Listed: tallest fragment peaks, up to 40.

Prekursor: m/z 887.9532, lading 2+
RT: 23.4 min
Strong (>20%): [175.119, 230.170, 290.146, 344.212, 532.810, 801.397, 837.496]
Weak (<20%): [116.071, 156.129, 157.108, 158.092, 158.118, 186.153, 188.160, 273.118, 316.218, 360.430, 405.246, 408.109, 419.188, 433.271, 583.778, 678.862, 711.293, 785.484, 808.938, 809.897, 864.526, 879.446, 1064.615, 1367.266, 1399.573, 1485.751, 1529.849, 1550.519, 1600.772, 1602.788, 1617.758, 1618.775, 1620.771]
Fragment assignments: [(175.119, "y1"), (290.146, "y2"), (419.188, "y3"), (711.293, "y5"), (344.212, "b1"), (864.526, "b3"), (1064.615, "b5"), (532.810, "b5++"), (678.862, "b7++"), (1485.751, "b8"), (157.108, "y1-H2O"), (158.092, "y1-NH3"), (273.118, "y2-NH3"), (316.218, "a1"), (879.446, "parent-NH3++"), (230.170, "cleaved tag")]
Best match: [TMT6plex]-NYK[TMT6plex]AEYEEDR
Match confidence: very high, 99%
Could also be: none
Modified residues: a TMT 6/10/11-plex tag on the N-terminus and a TMT 6/10/11-plex tag on K3 | Calculated monoisotopic mass: 1773.8939 Da | Precursor mass error: -1.2 ppm | Matched intensity: 60% | Bond coverage: 6 of 9 | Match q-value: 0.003 | Organism: Mus musculus | Order not fixed by the main ion series: Y2-K3, A4-E5, Y6-E7

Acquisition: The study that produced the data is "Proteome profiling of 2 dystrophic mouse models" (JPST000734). Taxonomy: Mus musculus. Sample details: strain: C57BL/6 background; material: tibialis anterior muscle; health: mixed: healthy and Duchenne muscular dystrophy models; multiplexed genotypes: wild type, mdx, mdx52 (3 mice each); fraction: IEF fraction 50. Proteins were proteolysed with trypsin. MS/MS on Q Exactive, fragmentation by HCD.